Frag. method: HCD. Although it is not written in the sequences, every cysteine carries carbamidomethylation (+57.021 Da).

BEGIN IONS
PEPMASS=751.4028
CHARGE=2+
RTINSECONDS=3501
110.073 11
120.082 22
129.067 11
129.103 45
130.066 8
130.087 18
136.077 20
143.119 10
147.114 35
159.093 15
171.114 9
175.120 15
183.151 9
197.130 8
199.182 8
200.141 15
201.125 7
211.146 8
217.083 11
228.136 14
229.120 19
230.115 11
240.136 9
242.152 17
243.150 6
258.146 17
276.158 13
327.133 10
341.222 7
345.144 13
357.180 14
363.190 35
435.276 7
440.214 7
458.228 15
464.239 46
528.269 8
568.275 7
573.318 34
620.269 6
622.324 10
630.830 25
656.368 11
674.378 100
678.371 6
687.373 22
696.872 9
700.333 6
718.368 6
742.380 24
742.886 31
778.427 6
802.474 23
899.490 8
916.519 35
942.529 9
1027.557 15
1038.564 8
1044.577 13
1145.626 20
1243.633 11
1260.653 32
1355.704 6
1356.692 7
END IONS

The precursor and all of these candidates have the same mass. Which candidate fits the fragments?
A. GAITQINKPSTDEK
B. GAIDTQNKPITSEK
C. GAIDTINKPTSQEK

B = GAIDTQNKPITSEK. A count of matched b and y ions gives 8 for A, 20 for B and 13 for C.

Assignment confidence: 99%
Peak identities: y6+ = 674.378; y4+ = 464.239; y1-H2O+ = 129.103; y3+ = 363.190; y1+ = 147.114; y8+ = 916.519; y10++ = 573.318; y11+ = 1260.653; parent-NH3++ = 742.886; y11++ = 630.830; y7+ = 802.474; y12++ = 687.373; y10+ = 1145.626; internal-ID = 229.120; y1-NH3+ = 130.087; y2-H2O+ = 258.146; b3+ = 242.152; y9-NH3+ = 1027.557; b5+ = 458.228; b4+ = 357.180; y9+ = 1044.577; y2+ = 276.158; internal-DTQ = 345.144; internal-TQ = 230.115; internal-DT = 217.083; y6-H2O+ = 656.368; y11-NH3+ = 1243.633; b2+ = 129.067; y11-NH3++ = 622.324; internal-DTQ-H2O = 327.133; internal-PI-CO = 183.151; b10+ = 1038.564; y8-NH3+ = 899.490; internal-PI = 211.146; internal-PITSE = 528.269; internal-ID-CO = 201.125; b5-H2O+ = 440.214; b6-H2O+ = 568.275; b7+ = 700.333; y12-H2O++ = 678.371; b13+ = 1355.704